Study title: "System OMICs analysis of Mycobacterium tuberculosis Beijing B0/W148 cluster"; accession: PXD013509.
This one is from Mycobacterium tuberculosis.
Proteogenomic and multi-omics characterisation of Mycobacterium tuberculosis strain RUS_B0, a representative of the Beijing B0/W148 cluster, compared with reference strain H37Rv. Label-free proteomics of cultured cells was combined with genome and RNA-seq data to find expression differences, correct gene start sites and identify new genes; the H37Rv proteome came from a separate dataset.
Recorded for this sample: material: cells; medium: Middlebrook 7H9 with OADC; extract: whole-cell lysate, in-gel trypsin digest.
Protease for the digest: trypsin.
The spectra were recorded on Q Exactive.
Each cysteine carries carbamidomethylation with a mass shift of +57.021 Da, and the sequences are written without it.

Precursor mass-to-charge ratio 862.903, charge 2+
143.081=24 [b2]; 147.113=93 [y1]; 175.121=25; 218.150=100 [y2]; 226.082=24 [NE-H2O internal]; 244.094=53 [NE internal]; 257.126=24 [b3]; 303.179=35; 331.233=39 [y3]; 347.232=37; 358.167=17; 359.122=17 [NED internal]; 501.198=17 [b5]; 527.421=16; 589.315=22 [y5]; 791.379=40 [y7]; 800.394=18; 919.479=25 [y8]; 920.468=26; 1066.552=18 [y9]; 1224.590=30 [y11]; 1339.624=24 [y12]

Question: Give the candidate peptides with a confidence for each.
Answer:
1) AANEDGTFKSDEELAK (99%)

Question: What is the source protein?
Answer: Putative thiosulfate sulfurtransferase (cysA1, P9WHF9), residues 201 to 216.